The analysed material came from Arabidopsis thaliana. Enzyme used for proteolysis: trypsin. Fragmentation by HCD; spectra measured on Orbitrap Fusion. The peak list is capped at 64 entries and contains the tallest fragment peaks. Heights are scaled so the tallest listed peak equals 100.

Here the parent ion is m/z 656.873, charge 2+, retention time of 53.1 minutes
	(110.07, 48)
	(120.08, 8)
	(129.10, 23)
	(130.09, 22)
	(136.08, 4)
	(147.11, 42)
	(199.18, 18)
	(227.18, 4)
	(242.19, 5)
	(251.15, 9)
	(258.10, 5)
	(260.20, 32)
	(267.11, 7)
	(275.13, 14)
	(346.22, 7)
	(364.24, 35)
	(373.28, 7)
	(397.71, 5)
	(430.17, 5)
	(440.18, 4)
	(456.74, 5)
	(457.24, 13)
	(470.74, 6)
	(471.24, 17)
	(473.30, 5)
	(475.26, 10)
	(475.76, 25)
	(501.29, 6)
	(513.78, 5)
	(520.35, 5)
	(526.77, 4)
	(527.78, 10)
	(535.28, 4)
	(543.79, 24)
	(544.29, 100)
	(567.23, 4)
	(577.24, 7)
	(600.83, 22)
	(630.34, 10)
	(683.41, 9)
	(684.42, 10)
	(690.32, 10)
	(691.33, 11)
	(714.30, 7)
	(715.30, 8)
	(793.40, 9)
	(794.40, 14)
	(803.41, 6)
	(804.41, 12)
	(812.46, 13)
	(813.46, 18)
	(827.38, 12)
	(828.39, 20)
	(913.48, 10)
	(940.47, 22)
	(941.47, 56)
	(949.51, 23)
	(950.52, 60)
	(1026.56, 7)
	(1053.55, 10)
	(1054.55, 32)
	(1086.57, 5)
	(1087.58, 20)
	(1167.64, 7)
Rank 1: ILHHEYFLLK - 99%
Elemental formula: C65H97N15O14
Calculated mass: 1311.7339 Da
Share of listed intensity explained: 43%
Bond coverage: 8 of 9
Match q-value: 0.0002
Precursor neutral mass: 1311.731 Da
Stretches of unproven order: none
Fragment assignments:
147.11	y(1)
260.20	y(2)
373.28	y(3)
520.35	y(4)
683.41	y(5)
812.46	y(6)
949.51	y(7)
475.26	y(7)(2+)
1086.57	y(8)
543.79	y(8)(2+)
227.18	b(2)
364.24	b(3)
501.29	b(4)
630.34	b(5)
793.40	b(6)
940.47	b(7)
470.74	b(7)(2+)
1053.55	b(8)
129.10	y(1)-H2O
130.09	y(1)-NH3
242.19	y(2)-H2O
346.22	b(3)-H2O
199.18	a(2)
473.30	a(4)
430.17	int. HEY
440.18	int. EYF
567.23	int. HHEY
577.24	int. HEYF
110.07	immonium H
120.08	immonium F
136.08	immonium Y